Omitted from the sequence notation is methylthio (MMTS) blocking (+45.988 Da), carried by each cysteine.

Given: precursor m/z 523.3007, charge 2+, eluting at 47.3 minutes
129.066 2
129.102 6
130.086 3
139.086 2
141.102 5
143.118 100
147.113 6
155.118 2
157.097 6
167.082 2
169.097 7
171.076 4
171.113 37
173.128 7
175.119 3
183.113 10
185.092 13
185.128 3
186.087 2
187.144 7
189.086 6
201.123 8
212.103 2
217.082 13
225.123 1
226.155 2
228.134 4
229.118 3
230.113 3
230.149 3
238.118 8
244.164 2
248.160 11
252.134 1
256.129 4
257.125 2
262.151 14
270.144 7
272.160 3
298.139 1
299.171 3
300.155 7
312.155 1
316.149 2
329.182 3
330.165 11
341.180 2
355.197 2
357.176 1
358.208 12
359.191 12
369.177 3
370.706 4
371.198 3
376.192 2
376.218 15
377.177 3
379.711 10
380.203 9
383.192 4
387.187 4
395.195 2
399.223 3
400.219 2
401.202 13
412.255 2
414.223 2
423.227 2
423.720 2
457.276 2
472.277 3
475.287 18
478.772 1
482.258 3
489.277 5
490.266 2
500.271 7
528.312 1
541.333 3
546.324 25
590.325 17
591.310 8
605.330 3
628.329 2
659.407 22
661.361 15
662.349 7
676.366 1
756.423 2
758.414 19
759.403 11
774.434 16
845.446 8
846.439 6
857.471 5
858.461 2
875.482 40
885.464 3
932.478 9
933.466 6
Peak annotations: a2 143.118, y8 875.482, b2 171.113, y5 546.324, y6 659.407, y4 475.287, y7 774.434, y3 376.218, internal TDLA 401.202, internal TD 217.082, y3-NH3 359.191, y3-H2O 358.208, y2 248.160, internal TDL 330.165, internal VT-H2O 183.113, internal VT 201.123, internal VT-CO 173.128, b5 500.271, internal DLA 300.155, internal TD-CO 189.086, y1-H2O 129.102, y1 147.113, y8-H2O 857.471, b4 387.187, internal VQ 228.134, b3 272.160, y1-NH3 130.086, b4-H2O 369.177, internal QT 230.113, b5-H2O 482.258, internal DL 229.118, y2-H2O 230.149, internal VQT 329.182, internal AVQ 299.171, internal LA 185.128, a5 472.277, internal DLAV 399.223, y8-NH3 858.461, y4-H2O 457.276, internal VTD 316.149, a3 244.164, internal AVQT 400.219, y7-H2O 756.423, internal QT-H2O 212.103, internal LAVQ 412.255, y9-H2O++ 478.772, internal VTD-H2O 298.139, internal TDL-H2O 312.155, y5-H2O 528.312
Plausible peptides:
1) AVTDLAVQTK 90%
PTMs: none | Formula: C45H80N12O16 | Calculated mass: 1044.5815 Da | Precursor mass error: +5.1 ppm | Share of listed intensity explained: 64% | Cleavages seen: 8 of 9 | Precursor neutral mass: 1044.587 Da | Residues the ladder does not order: A1-V2

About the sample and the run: The sample derives from Marchantia polymorpha. The peptides result from digestion with trypsin. Precursors were fragmented using HCD; instrument: Orbitrap Exploris 480.